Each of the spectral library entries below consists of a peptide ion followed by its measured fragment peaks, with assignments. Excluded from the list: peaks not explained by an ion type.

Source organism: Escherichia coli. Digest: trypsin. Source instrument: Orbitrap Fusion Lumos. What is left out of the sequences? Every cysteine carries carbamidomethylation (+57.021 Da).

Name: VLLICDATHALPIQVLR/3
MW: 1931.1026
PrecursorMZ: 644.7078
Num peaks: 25
175.119 30 y1
185.165 81 a2
199.180 21 int. LL-CO
213.160 63 b2
227.175 10 int. LL
288.203 7 y2
326.244 16 b3
341.218 7 int. IQV
515.330 7 y4
523.826 13 y9(2+)
609.869 8 y11(2+)
667.382 11 y12(2+)
725.466 100 y6
747.398 60 y13(2+)
803.941 47 y14(2+)
838.550 37 y7
860.481 70 y15(2+)
909.586 42 y8
917.024 9 y16(2+)
917.526 12 y16(2+) iso1
1046.644 26 y9
1147.693 13 y10
1218.728 6 y11
1333.756 7 y12
1493.784 7 y13
Confidence: near certain, 99%

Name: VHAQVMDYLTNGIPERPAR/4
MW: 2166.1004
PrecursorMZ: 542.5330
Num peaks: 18
175.119 19 y1
227.103 11 int. PE
237.135 14 b2
363.207 21 y6(2+)
436.230 17 b4
448.260 19 y8(2+)
505.281 31 y9(2+)
535.299 32 b5
547.293 12 y10-NH3(2+)
555.805 100 y10(2+)
603.342 10 y11-H2O(2+)
612.347 23 y11(2+)
693.881 10 y12(2+)
694.380 14 y12(2+) iso1
708.380 15 y6-NH3
751.391 23 y13(2+)
781.367 36 b7
944.429 18 b8
Confidence: near certain, 99%

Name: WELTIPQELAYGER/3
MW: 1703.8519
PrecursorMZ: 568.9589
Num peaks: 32
157.134 11 int. LA-CO
159.092 18 immonium W
175.119 27 y1
185.128 8 int. LA
197.128 7 int. LT-H2O
198.124 6 int. PQ-CO
215.139 11 int. LT
226.119 34 int. PQ
258.108 7 int. QE
288.134 7 a2
316.129 35 b2
355.161 49 int. PQE
361.184 29 y3
429.213 17 b3
507.220 7 y4-NH3
512.250 39 b4-H2O
523.252 20 y9-NH3(2+)
524.247 61 y4
530.261 17 b4
531.765 14 y9(2+)
532.266 17 y9(2+) iso1
595.284 100 y5
615.351 7 a5
625.334 23 b5-H2O
643.345 14 b5
708.368 52 y6
819.399 7 y7-H2O
837.409 49 y7
948.441 11 y8-NH3
965.469 16 y8
979.489 8 b8-H2O
1062.519 11 y9
Confidence: near certain, 99%

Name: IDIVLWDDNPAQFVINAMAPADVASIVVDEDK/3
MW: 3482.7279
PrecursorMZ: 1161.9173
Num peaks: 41
185.165 6 int. IV-CO
213.160 9 int. IV
228.134 6 int. IN
229.118 13 b2
262.140 7 y2
284.124 21 int. PAD
297.156 13 int. PAQ
299.171 6 int. INA
317.127 7 int. NAM
328.186 14 int. DIV
342.202 43 b3
355.162 6 int. APAD
383.192 14 int. PADV
388.165 6 int. NAMA
413.275 8 a4
441.271 50 b4
444.224 5 y8-NH3(2+)
454.229 16 int. PADVA
506.209 16 y4
526.360 6 a5
541.262 6 int. PADVAS
543.292 8 int. PAQFV
554.354 18 b5
605.278 17 y5
679.347 6 y13(2+)
704.346 24 y6
740.433 18 b6
817.429 8 y7
904.463 18 y8
975.500 21 y9
1074.567 12 y10
1084.531 10 b9
1189.593 12 y11
1260.632 9 y12
1339.672 6 y13-H2O
1357.684 100 y13
1380.680 7 b12
1428.722 29 y14
1527.748 8 b13
1559.760 14 y15
1744.845 6 y17
Confidence: near certain, 99%

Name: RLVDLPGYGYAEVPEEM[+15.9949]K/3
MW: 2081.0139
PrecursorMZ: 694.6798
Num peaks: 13
484.287 34 b4
585.288 48 y5-CH4SO
597.372 49 b5
649.285 100 y5
748.353 21 y6
751.445 51 b7
877.394 19 y7
886.512 15 a8
914.509 17 b8
948.435 17 y8
971.529 91 b9
1134.594 17 b10
1334.674 29 b12
Confidence: near certain, 99%